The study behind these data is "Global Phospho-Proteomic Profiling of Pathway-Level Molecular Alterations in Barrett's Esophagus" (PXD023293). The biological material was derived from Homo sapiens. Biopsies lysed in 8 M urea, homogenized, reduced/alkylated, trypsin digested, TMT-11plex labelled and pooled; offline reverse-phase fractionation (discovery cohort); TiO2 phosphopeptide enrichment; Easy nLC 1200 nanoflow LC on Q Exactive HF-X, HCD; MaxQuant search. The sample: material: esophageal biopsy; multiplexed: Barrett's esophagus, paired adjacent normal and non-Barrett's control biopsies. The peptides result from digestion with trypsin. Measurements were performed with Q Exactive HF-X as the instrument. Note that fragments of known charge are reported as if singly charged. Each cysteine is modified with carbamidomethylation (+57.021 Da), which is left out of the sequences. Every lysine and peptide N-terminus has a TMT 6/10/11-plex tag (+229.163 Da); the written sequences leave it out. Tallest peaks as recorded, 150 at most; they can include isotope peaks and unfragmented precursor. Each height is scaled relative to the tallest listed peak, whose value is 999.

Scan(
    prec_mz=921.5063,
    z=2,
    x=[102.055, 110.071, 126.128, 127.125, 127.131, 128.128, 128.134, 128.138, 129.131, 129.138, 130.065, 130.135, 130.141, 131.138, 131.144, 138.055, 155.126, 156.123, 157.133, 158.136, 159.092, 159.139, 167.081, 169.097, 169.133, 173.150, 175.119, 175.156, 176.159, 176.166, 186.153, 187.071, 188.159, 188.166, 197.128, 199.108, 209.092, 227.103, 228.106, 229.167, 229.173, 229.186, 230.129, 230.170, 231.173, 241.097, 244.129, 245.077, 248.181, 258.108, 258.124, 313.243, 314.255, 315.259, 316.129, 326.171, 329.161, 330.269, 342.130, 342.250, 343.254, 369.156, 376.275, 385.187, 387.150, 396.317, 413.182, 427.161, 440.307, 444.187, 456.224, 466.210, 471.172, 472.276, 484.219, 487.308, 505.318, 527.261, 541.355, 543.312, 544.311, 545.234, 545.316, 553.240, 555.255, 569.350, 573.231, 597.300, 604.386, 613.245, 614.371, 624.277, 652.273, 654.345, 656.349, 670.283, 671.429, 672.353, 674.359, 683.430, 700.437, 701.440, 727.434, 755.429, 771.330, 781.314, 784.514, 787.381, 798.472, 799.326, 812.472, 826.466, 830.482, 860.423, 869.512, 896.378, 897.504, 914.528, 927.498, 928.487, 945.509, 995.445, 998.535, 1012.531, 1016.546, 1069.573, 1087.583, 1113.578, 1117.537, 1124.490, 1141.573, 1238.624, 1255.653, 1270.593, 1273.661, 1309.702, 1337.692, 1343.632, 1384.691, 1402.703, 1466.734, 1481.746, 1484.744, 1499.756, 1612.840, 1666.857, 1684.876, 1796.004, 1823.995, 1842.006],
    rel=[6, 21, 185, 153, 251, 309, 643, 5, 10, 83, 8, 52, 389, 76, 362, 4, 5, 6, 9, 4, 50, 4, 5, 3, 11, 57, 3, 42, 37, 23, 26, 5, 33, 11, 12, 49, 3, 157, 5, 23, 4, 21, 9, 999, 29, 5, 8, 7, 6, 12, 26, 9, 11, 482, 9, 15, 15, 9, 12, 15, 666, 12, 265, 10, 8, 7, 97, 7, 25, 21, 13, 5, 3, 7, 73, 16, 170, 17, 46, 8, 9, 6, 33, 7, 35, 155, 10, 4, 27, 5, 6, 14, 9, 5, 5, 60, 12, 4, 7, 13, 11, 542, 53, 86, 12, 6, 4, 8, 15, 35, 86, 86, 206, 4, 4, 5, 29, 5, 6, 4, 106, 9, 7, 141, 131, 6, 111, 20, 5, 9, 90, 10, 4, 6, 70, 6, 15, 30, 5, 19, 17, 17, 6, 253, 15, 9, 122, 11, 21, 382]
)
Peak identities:
* 102.055 = immonium E
* 126.128 = reporter ion
* 127.125 = reporter ion
* 127.131 = reporter ion
* 128.128 = reporter ion
* 128.134 = reporter ion
* 128.138 = reporter ion
* 129.131 = reporter ion
* 129.138 = reporter ion
* 130.135 = reporter ion
* 130.141 = reporter ion
* 131.138 = reporter ion
* 131.144 = reporter ion
* 159.092 = immonium W
* 169.133 = int. PV-28
* 187.071 = int. AD
* 197.128 = int. PV
* 199.108 = int. PE-28
* 209.092 = int. PE-18
* 227.103 = int. PE
* 228.106 = int. PE 13C
* 230.129 = int. WA-28
* 230.170 = tag ion
* 231.173 = tag ion 13C
* 245.077 = int. DE
* 258.108 = int. AAD
* 258.124 = int. WA
* 315.259 = a1
* 316.129 = int. EW
* 326.171 = int. EPV
* 329.161 = int. WAA
* 342.130 = int. DEP
* 343.254 = b1
* 376.275 = y1
* 387.150 = int. AADE
* 413.182 = int. PEW
* 440.307 = b2
* 444.187 = int. WAAD
* 484.219 = int. PEWA
* 487.308 = y2-18
* 505.318 = y2
* 541.355 = a3
* 555.255 = int. PEWAA
* 569.350 = b3
* 604.386 = y3
* 670.283 = int. PEWAAD
* 683.430 = y4-18
* 701.440 = y4
* 727.434 = a4
* 755.429 = b4
* 798.472 = a5
* 812.472 = y5-18
* 826.466 = b5
* 830.482 = y5
* 869.512 = a6
* 897.504 = b6
* 927.498 = y6-18
* 928.487 = y6-17
* 945.509 = y6
* 998.535 = y7-18
* 1012.531 = b7
* 1016.546 = y7
* 1069.573 = y8-18
* 1087.583 = y8
* 1113.578 = a8
* 1141.573 = b8
* 1238.624 = b9
* 1255.653 = y9-18
* 1273.661 = y9
* 1309.702 = a10
* 1337.692 = b10
* 1384.691 = y10-18
* 1402.703 = y10
* 1466.734 = b11
* 1481.746 = y11-18
* 1499.756 = y11
* 1842.006 = prec
Likeliest peptide: LPEWAADEPVEK - high, 99%
Mass error: +0.2 ppm | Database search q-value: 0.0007 | Protein match: Aldehyde dehydrogenase, dimeric NADP-preferring (ALDH3A1, P30838) | Protein positions: 78-89 | Neutral mass: 1840.998 Da | Residues the ladder does not order: none